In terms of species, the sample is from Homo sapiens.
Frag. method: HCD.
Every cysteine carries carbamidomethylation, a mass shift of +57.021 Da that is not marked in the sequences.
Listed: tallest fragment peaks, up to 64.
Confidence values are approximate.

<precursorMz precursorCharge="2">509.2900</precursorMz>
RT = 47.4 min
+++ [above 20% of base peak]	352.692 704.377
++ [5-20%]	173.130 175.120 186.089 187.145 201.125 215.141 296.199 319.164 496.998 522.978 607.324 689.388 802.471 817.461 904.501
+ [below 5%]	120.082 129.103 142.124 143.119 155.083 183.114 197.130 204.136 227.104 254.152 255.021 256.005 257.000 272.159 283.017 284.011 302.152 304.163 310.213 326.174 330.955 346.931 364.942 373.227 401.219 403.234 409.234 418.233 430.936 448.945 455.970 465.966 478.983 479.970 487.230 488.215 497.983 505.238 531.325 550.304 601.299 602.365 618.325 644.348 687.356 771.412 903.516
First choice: LSIPGFVER (probable)
Calculated monoisotopic mass: 1016.5655 Da | Mass error: -0.0 ppm | Explained intensity: 58% | Bonds covered: 8 of 8 | Protein match: Short transient receptor potential channel 4-associated protein (TRPC4AP, Q8TEL6) | Residues: 292-300 | Protein's organism: Homo sapiens | Measured neutral mass: 1016.565 Da | Stretches of unproven order: none
Fragment annotation: y1 = 175.120, y2 = 304.163, y3 = 403.234, y4 = 550.304, y5 = 607.324, y6 = 704.377, y6^2+ = 352.692, y7 = 817.461, y7^2+ = 409.234, y8 = 904.501, b2 = 201.125, y6-NH3 = 687.356, b2-H2O = 183.114, b3-H2O = 296.199, a2 = 173.130, int PG = 155.083, int PGF = 302.152, int PGFV = 401.219, imm F = 120.082